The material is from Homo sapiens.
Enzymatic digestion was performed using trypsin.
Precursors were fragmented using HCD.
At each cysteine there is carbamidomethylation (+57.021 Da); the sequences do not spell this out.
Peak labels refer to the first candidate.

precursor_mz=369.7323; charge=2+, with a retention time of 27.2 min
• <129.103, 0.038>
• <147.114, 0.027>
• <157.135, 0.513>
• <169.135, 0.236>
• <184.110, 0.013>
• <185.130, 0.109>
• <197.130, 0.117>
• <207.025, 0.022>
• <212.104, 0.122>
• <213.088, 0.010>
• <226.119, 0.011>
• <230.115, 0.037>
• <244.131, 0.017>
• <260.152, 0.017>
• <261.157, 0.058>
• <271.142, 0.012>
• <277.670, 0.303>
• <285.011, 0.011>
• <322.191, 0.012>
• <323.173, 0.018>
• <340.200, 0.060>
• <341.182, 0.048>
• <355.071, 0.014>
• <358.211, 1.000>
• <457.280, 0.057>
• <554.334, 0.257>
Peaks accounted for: 129.10 y1-H2O; 147.11 y1; 157.14 a2; 169.14 internal PV-CO; 184.11 internal PN-CO; 185.13 b2; 197.13 internal PV; 212.10 internal PN; 244.13 y2-NH3; 261.16 y2; 277.67 y5^2+; 340.20 y3-H2O; 341.18 y3-NH3; 358.21 y3; 457.28 y4; 554.33 y5
Likeliest peptide: AIPVPNK (near certain)
PTMs: none | Chemical formula: C34H59N9O9 | Calculated monoisotopic mass: 737.4436 Da | Precursor error: +8.8 ppm | Backbone bonds with an ion: 5 of 6 | Observed mass: 737.450 Da